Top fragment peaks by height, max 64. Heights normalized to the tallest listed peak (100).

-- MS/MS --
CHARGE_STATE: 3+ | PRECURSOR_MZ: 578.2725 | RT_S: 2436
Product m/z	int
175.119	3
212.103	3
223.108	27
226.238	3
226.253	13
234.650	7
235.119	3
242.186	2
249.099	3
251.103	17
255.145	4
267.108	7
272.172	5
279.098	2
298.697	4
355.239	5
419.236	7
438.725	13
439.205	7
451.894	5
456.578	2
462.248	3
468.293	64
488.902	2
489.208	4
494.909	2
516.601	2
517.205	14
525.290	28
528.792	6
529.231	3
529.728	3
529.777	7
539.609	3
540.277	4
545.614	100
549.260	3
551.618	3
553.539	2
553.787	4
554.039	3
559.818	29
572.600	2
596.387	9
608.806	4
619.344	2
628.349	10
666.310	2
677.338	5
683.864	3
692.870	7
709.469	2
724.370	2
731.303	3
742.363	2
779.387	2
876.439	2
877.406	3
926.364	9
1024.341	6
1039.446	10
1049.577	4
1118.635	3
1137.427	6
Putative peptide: SYEHPS[+79.9663]NELKPVPR, 99%
Elemental formula: C73H114N21O26P; Precursor error: -1.4 ppm; Explained intensity: 72%; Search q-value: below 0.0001; Neutral mass: 1731.796 Da; Residues whose order the peaks leave open: P5-E8, P11-V12
Labelled peaks:
p-H3PO4+++ 545.614
y4 468.293
y10-H3PO4++ 559.818
a2 223.108
b2 251.103
b4 517.205
y11-H3PO4++ 628.349
b9-H3PO4 1039.446
b8-H3PO4 926.364
y5 596.387
y12-H3PO4++ 692.870
internal-EH 267.108
y4++ 234.650
b8 1024.341
b9 1137.427
y6++ 355.239
y11+++ 451.894
y11++ 677.338
y2 272.172
a4 489.208
y10++ 608.806
y5++ 298.697
y2-NH3 255.145
y10-H3PO4 1118.635
y1 175.119
internal-EH-H2O 249.099
y13+++ 549.260
internal-HP 235.119
y12+++ 494.909
p-NH3+++ 572.600
internal-LK 242.186
y6 709.469

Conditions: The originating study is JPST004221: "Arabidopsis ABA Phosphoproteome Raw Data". The material is from Arabidopsis thaliana. The proteins had been digested by trypsin. Setup: Q Exactive, HCD.